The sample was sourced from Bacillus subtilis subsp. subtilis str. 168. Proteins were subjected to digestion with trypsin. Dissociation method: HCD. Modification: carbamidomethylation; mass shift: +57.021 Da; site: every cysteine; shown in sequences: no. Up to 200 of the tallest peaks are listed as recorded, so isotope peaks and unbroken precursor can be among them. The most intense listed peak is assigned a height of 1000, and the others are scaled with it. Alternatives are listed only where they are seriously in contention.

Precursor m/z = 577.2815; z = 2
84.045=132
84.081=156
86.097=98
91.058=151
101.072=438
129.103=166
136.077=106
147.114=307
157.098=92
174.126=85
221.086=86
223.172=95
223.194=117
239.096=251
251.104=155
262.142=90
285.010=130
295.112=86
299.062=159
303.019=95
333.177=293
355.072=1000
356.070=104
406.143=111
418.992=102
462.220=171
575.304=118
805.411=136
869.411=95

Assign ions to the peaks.
147.114 y1; 262.142 y2; 333.177 y3; 462.220 y4; 575.304 y5; 869.411 y7; 157.098 b2; 805.411 y7-64; 129.103 a2; 84.045 immonium E-18; 84.081 immonium K-17; 86.097 immonium L/I; 101.072 immonium Q

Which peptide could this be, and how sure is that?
{"VGQFM(ox)IEADK": "99%"}

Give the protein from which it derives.
Cyclic di-AMP receptor B (darB, O31698), residues 14 to 23.